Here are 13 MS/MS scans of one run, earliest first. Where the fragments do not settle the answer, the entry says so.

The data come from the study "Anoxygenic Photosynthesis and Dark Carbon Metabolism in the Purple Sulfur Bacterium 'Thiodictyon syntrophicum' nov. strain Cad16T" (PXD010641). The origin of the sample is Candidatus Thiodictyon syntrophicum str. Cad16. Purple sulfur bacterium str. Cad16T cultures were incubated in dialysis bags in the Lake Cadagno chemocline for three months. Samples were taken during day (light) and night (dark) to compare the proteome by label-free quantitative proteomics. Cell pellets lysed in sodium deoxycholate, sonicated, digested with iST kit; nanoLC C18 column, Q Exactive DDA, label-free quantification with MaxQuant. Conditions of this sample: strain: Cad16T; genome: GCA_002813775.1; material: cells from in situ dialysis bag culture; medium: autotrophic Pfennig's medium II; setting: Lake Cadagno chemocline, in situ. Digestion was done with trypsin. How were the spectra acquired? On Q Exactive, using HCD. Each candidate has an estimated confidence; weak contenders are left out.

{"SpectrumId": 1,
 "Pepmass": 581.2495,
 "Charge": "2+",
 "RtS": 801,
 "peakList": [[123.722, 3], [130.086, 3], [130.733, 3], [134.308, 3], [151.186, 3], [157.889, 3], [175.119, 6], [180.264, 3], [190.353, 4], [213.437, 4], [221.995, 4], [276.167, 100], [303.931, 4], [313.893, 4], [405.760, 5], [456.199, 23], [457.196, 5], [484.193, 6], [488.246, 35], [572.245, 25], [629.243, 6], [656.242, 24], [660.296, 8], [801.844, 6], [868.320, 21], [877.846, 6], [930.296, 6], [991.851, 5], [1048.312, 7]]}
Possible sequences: not identified
Measured neutral mass: 1160.484 Da

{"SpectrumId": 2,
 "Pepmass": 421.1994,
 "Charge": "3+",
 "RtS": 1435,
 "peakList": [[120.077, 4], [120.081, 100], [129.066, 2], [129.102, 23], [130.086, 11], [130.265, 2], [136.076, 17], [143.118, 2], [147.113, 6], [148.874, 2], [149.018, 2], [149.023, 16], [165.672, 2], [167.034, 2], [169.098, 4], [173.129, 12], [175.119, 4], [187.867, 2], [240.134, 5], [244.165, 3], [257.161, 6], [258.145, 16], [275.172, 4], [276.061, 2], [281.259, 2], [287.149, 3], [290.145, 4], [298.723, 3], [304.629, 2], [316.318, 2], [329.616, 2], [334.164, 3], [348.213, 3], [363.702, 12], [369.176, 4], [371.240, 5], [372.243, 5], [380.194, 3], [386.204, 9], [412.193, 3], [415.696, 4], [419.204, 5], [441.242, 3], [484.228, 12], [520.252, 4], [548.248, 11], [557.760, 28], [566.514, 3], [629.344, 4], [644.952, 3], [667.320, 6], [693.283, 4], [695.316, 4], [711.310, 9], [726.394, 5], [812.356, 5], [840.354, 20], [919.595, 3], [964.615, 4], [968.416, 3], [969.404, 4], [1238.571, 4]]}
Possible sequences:
#1 FFRDEYEQK | very likely
Calculated mass: 1260.5775 Da; Error: -0.9 ppm; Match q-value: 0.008; Measured neutral mass: 1260.576 Da
Fragment matches: imm F at 120.08 | y1-H2O at 129.10 | y1-NH3 at 130.09 | imm Y at 136.08 | y1 at 147.11 | y2-H2O at 257.16 | y2-NH3 at 258.15 | y2 at 275.17 | y3-H2O at 386.20 | int. FRD at 419.20 | y7 2+ at 484.23 | int. FRDE at 548.25 | y8 2+ at 557.76 | a5 at 667.32 | b5 at 695.32 | b7-H2O at 969.40

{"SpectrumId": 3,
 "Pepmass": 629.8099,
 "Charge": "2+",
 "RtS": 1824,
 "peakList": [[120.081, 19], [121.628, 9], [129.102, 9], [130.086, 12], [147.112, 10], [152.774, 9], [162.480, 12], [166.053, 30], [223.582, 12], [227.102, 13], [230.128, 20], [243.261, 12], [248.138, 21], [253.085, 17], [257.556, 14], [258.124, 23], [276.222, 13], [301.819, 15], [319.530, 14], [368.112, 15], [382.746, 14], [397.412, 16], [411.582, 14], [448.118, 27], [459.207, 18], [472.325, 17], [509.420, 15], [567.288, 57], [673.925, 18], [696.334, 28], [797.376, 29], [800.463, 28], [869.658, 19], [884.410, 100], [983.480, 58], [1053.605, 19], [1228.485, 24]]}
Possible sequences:
#1 QFVSTEQTYR | very likely
Calculated mass: 1257.5990 Da; Error: +5.0 ppm; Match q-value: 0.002; Measured neutral mass: 1257.605 Da
Fragment matches: imm F at 120.08 | a2 at 248.14 | b2-H2O at 258.12 | y4 at 567.29 | y5 at 696.33 | y6 at 797.38 | y7 at 884.41 | y8 at 983.48

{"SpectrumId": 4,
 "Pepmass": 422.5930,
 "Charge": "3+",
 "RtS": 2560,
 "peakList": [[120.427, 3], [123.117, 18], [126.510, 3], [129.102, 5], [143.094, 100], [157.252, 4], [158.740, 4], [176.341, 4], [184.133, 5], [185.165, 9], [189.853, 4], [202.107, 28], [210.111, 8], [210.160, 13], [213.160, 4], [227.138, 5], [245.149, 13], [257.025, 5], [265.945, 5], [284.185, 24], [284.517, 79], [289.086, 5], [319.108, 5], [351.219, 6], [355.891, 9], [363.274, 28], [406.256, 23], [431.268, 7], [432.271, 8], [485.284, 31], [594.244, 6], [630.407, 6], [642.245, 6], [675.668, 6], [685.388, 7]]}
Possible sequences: no confident match
Measured neutral mass: 1264.757 Da

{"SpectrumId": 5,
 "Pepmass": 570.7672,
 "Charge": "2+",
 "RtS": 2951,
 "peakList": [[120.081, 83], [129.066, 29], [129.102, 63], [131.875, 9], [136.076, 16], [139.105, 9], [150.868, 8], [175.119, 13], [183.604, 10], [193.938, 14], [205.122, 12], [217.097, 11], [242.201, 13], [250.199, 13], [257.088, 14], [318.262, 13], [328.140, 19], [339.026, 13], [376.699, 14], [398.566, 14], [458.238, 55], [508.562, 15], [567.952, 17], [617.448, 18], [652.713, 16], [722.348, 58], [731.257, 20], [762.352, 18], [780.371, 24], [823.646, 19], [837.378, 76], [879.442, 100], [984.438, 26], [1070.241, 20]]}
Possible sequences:
#1 GVFDTYGPER | likely
Measured neutral mass: 1139.520 Da
Fragment matches: imm F at 120.08 | a2 at 129.10 | imm Y at 136.08 | y1 at 175.12 | y4 at 458.24 | y6 at 722.35 | b8 at 837.38 | y8 at 984.44

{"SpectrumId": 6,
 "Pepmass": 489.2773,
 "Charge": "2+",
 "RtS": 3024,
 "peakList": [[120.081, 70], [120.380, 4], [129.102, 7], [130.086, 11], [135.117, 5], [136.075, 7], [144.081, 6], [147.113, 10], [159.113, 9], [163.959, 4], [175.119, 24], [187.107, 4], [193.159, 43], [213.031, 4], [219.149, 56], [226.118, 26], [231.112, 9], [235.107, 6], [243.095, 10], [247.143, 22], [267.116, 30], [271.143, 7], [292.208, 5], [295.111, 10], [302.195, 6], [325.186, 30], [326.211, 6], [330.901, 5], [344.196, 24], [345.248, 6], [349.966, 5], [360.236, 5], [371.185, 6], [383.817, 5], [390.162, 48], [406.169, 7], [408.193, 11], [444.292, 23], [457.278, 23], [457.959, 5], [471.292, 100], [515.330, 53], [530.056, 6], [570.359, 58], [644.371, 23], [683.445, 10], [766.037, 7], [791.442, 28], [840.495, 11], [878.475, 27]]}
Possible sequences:
#1 VSFEAGVLR | very likely
Calculated mass: 976.5342 Da; Error: +6.0 ppm; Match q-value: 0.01; Measured neutral mass: 976.540 Da
Fragment matches: imm F at 120.08 | a2 at 159.11 | y1 at 175.12 | b2 at 187.11 | y4 at 444.29 | y5 at 515.33 | y6 at 644.37 | y7 at 791.44 | y8 at 878.48

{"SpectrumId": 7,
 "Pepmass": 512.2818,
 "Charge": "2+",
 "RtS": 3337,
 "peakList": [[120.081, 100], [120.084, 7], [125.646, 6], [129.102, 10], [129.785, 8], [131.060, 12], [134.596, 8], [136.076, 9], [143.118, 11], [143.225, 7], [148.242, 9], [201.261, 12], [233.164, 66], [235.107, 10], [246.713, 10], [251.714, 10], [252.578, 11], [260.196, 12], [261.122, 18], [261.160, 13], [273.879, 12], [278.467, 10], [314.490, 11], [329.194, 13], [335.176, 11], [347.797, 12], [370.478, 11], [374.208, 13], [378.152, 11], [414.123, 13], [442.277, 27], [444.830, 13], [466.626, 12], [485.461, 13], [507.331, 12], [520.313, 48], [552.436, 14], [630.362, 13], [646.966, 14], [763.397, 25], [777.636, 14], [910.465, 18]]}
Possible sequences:
#1 LFDQPYLK | toss-up
Measured neutral mass: 1022.549 Da
Fragment matches: imm F at 120.08 | y1-H2O at 129.10 | imm Y at 136.08 | a2 at 233.16 | y2 at 260.20 | int. PY at 261.12 | b2 at 261.16 | int. PYL at 374.21 | y4 at 520.31 | y6 at 763.40 | y7 at 910.47

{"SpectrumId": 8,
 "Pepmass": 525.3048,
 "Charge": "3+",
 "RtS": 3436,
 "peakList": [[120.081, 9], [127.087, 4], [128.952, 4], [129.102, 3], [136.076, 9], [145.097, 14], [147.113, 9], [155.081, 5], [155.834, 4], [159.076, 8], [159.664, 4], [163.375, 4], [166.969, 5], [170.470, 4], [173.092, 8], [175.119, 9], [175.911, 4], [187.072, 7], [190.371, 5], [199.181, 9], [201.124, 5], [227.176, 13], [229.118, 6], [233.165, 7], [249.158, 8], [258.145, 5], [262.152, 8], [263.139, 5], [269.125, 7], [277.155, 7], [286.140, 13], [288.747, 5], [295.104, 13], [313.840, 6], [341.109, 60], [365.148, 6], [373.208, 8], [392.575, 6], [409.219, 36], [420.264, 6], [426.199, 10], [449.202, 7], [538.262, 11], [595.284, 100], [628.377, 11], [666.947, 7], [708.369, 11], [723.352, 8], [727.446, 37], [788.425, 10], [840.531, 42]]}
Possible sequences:
#1 ATGEVYLLVVRPEK | very likely
Calculated mass: 1572.8875 Da; Error: +3.2 ppm; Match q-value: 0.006; Measured neutral mass: 1572.893 Da
Fragment matches: y1-H2O at 129.10 | imm Y at 136.08 | a2 at 145.10 | y1 at 147.11 | b2-H2O at 155.08 | b2 at 173.09 | y2-H2O at 258.15 | int. GEV at 286.14 | y3 at 373.21 | int. GEVY at 449.20 | y5 at 628.38 | y6 at 727.45 | y7 at 840.53

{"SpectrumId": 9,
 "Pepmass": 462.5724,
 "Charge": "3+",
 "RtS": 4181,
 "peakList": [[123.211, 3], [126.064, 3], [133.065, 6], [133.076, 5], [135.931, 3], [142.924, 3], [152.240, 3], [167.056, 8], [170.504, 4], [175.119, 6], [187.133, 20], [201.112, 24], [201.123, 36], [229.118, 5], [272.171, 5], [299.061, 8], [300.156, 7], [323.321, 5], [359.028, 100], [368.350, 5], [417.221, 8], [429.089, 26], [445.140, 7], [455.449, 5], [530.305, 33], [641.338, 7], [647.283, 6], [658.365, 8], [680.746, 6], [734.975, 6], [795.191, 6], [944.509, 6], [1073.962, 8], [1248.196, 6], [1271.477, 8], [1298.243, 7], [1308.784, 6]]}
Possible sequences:
#1 DLEGEIAQLNQR | very likely
Calculated mass: 1384.6947 Da; Error: +0.5 ppm; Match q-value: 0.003; Measured neutral mass: 1384.695 Da
Fragment matches: y1 at 175.12 | a2 at 201.12 | b2 at 229.12 | int. LEG at 300.16 | y3 at 417.22 | y4 at 530.31 | y5-NH3 at 641.34 | y5 at 658.37

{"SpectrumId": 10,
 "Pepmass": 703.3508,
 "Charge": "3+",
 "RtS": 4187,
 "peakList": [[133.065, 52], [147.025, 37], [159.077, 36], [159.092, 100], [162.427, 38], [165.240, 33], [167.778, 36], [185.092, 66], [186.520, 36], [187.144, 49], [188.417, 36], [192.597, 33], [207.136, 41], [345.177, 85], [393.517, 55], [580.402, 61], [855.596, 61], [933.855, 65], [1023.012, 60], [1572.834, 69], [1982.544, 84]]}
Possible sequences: unidentified
Measured neutral mass: 2107.031 Da

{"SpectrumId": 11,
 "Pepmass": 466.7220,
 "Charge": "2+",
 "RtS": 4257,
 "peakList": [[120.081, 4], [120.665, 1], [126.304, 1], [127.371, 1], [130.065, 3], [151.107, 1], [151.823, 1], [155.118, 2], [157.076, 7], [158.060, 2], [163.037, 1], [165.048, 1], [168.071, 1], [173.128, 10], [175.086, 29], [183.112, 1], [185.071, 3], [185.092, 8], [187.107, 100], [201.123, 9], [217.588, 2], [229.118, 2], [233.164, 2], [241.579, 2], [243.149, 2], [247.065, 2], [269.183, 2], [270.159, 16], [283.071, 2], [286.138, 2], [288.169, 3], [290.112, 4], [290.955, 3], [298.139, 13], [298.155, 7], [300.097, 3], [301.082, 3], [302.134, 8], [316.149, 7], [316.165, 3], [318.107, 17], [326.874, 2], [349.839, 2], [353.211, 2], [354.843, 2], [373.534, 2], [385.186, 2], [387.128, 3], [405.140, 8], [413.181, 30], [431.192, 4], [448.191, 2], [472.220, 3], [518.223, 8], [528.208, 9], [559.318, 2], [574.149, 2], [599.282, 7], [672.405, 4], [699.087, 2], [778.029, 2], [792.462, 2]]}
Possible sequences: unidentified
Measured neutral mass: 931.429 Da

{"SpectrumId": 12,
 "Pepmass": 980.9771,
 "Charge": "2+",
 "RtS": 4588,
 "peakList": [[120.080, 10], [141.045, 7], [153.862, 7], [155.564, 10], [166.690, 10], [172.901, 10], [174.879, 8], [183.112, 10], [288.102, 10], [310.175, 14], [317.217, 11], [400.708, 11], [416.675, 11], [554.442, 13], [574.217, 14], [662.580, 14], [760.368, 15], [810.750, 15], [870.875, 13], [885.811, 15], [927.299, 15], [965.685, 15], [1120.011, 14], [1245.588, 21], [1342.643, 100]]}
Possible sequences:
#1 QVVEYPGAEIDVQWDGR | toss-up
Measured neutral mass: 1959.940 Da
Fragment matches: b3-NH3 at 310.18 | y6 at 760.37 | y11 at 1245.59 | y12 at 1342.64

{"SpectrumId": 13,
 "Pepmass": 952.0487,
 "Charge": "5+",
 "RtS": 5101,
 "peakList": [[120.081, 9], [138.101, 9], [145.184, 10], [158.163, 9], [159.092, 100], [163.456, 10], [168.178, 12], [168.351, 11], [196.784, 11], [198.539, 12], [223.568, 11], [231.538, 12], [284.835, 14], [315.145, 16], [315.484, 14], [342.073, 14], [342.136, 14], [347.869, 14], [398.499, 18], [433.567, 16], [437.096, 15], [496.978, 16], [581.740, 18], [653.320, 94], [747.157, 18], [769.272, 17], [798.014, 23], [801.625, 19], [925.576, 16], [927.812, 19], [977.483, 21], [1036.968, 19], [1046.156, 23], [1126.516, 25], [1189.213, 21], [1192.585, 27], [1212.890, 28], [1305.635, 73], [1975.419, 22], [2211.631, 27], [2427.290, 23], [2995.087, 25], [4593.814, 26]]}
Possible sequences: none found
Measured neutral mass: 4755.207 Da